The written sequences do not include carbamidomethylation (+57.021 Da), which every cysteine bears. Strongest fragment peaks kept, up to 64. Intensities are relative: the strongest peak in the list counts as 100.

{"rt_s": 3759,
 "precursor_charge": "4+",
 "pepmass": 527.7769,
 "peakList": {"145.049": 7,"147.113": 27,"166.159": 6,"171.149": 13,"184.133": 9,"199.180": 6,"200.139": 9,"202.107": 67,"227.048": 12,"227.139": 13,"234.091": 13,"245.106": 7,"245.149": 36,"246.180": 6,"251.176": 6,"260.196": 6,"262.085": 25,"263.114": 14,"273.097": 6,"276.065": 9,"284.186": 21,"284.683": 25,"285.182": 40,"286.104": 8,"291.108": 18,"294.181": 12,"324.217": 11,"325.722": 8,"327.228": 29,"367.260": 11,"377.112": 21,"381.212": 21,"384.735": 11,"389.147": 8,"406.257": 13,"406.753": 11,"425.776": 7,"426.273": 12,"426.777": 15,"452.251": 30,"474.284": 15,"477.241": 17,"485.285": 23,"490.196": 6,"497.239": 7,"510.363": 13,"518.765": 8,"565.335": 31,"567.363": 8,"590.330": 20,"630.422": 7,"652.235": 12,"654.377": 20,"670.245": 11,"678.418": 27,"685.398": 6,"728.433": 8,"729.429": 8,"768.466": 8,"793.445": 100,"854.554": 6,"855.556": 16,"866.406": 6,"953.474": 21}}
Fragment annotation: 147.113 -> y1 +K, 246.180 -> y2 +V, 590.330 -> y10++, 654.377 -> y11++ +K, 474.284 -> y12+++ +L, 291.108 -> b2-H2O, 670.245 -> b5-H2O, 866.406 -> b14-H2O++
Best match: (ac)-EHYTDLKDRPFFTGLVK (confidence 35%)

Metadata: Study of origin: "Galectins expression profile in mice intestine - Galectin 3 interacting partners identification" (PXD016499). Sample origin: Mus musculus. Conditions of this sample: strain: C57BL/6; material: jejunum enterocytes. The proteins underwent trypsin digestion. Fragmentation = HCD.